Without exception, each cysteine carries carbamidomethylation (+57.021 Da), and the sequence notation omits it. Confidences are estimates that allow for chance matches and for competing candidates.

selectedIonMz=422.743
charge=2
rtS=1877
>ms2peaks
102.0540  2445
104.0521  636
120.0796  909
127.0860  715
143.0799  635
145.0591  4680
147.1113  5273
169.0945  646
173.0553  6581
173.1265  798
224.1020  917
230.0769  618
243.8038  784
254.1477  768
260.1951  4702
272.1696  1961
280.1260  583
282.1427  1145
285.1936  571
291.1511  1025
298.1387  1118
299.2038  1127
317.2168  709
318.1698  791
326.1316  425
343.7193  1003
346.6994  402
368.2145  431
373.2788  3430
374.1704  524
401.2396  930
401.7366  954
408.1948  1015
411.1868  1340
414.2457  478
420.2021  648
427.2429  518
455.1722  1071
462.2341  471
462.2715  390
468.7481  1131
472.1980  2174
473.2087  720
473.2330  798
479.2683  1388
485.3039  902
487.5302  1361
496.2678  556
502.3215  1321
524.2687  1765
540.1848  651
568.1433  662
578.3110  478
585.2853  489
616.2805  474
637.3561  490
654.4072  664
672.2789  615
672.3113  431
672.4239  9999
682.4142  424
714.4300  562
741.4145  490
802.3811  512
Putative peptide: NEVELLK (0.40) / DGDLALLK (0.20) / none of these (0.40)
Another sequence also explains some of the peaks.
Measured neutral mass: 843.471 Da
Fragment annotation for the leading candidate: immonium E 102.0540; y1 147.1113; y2 260.1951; b3-NH3 326.1316; y3 373.2788; b4-NH3 455.1722; b4 472.1980; y4 502.3215; b5 585.2853

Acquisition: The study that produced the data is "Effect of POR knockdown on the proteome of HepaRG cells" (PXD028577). The biological source of the sample is Homo sapiens. Sample details: strain: HepaRG; material: differentiated HepaRG cells. Protease: trypsin. Instrument for these spectra: 6550 iFunnel Q-TOF LC/MS.